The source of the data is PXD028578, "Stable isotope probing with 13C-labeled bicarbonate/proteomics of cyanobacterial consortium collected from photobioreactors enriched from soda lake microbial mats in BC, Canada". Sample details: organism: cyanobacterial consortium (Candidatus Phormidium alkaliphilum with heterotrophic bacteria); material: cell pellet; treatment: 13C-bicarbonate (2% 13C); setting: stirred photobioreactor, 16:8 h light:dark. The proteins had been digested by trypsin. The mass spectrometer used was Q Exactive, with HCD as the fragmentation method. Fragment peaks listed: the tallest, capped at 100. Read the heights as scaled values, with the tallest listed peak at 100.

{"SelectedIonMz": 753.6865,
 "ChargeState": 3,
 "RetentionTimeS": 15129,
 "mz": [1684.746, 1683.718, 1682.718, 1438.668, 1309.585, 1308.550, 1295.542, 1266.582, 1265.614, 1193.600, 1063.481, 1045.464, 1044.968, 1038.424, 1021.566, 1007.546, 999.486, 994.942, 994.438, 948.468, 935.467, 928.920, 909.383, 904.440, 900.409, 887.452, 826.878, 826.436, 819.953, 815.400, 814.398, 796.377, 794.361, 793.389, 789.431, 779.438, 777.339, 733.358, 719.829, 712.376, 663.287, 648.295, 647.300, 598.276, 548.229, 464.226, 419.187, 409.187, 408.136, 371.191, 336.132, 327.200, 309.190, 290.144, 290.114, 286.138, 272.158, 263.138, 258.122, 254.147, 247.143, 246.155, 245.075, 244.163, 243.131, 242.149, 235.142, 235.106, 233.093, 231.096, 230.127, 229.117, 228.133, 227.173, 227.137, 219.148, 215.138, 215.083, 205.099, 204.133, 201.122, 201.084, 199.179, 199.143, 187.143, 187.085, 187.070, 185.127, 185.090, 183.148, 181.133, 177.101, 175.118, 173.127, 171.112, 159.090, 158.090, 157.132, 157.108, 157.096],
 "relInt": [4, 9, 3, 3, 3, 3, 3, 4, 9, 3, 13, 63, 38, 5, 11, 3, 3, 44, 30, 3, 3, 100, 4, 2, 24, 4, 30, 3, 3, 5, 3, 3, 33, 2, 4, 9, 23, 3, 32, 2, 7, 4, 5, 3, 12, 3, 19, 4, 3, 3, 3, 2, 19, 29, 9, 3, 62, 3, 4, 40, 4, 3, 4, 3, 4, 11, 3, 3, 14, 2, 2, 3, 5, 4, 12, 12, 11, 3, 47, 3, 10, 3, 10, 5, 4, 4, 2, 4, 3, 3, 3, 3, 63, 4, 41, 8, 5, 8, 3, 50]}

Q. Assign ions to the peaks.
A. 157.108 y1-H2O; 158.090 y1-NH3; 171.112 b2; 175.118 y1; 187.143 IT-CO internal; 201.122 DL-CO internal; 205.099 TM-CO internal; 215.083 TM-H2O internal; 215.138 IT internal; 219.148 FV-CO internal; 229.117 DL internal; 233.093 TM internal; 244.163 a3; 245.075 ED internal; 247.143 FV internal; 254.147 b3-H2O; 272.158 b3; 290.114 TMG internal; 290.144 y2; 419.187 y3; 548.229 y4; 647.300 y5; 663.287 y10++; 719.829 y11++; 777.339 y12++; 794.361 y6; 826.878 y13++; 900.409 y14++; 909.383 y7; 928.920 y15++; 994.438 y16++; 994.942 y16++ M+1; 1038.424 y8; 1044.968 y17++; 1045.464 y17++ M+1; 1308.550 y10-NH3; 1438.668 y11

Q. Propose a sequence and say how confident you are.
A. GITMGFVDLMREDFVEEDR
Confidence: high

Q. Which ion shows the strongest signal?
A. m/z: 928.920 | Ion: y15++ | Description: the last 15 residues (GFVDLMREDFVEEDR), charge 2+

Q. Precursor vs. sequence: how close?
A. The calculated value is m/z 753.6855, and the resulting error is +1.3 ppm.

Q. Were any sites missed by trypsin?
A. The count is 1, after R11.